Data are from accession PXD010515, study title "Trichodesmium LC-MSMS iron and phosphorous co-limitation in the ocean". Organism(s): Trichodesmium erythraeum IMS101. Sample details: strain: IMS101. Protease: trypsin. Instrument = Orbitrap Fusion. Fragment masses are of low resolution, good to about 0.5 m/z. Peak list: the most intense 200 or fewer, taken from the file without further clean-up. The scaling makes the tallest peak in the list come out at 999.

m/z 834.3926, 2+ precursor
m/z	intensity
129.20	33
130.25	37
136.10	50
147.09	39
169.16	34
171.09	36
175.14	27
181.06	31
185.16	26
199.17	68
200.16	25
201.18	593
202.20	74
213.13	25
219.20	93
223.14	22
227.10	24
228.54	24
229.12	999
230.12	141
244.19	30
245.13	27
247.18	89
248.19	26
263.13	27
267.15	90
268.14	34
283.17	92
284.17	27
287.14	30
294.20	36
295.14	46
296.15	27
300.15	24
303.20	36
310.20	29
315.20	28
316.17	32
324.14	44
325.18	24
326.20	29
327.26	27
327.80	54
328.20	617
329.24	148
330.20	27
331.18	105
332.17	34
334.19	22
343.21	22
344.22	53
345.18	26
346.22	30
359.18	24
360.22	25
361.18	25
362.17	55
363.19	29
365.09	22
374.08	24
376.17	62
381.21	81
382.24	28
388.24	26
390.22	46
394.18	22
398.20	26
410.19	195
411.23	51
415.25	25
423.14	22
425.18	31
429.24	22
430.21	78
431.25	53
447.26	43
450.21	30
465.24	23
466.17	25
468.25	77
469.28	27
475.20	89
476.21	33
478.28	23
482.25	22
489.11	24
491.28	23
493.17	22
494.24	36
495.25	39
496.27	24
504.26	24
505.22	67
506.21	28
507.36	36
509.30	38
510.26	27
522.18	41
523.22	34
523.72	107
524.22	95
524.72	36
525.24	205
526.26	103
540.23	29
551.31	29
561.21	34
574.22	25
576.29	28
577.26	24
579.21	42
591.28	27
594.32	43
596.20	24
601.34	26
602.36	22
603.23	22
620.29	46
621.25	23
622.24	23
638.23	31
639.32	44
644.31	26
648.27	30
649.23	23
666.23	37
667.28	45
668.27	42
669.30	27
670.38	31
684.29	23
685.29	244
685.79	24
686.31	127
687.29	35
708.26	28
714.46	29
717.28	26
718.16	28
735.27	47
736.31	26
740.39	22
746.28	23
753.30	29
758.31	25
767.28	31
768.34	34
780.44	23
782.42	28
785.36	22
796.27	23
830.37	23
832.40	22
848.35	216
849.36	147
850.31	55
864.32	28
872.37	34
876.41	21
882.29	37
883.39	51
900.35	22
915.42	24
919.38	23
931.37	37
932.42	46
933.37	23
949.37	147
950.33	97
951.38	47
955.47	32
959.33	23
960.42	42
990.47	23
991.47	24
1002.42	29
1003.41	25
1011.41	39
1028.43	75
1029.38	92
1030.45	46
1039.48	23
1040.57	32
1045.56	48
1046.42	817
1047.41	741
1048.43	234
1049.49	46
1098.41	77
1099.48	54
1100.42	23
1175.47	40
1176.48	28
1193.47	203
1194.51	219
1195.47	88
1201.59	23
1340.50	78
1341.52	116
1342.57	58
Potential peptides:
1. DLVFFPTYC[Carbamidomethyl]GSSFK (prob. 0.99)
Mods: carbamidomethylation on C9
Calculated mass: 1666.7701 Da
Error: +0.3 ppm
Matched intensity: 41%
Backbone bonds with an ion: 12 of 13
From protein: Elongation factor G 2 (fusA2, Q10W80)
Protein's organism: Trichodesmium erythraeum
Observed mass: 1666.771 Da
Order not shown by the fragments: D1-L2
Peak assignments: 147.09 is y1 +K; 294.20 is y2 +F; 381.21 is y3 +S; 468.25 is y4 +S; 525.24 is y5 +G; 685.29 is y6 +C[Carbamidomethyl]; 848.35 is y7 +Y; 949.37 is y8 +T; 1046.42 is y9 +P; 523.72 is y9++; 1193.47 is y10 +F; 229.12 is b2 +DL; 328.20 is b3 +V; 475.20 is b4 +F; 667.28 is y6-H2O; 830.37 is y7-H2O; 931.37 is y8-H2O; 1028.43 is y9-H2O; 1029.38 is y9-NH3; 1175.47 is y10-H2O; 310.20 is b3-H2O; 201.18 is a2; 300.15 is a3; 447.26 is a4; 594.32 is a5; 136.10 is Y immonium; 382.24 is y3 isotope; 469.28 is y4 isotope; 476.21 is b4 isotope; 849.36 is y7 isotope; 950.33 is y8 isotope; 1030.45 is y9-NH3 isotope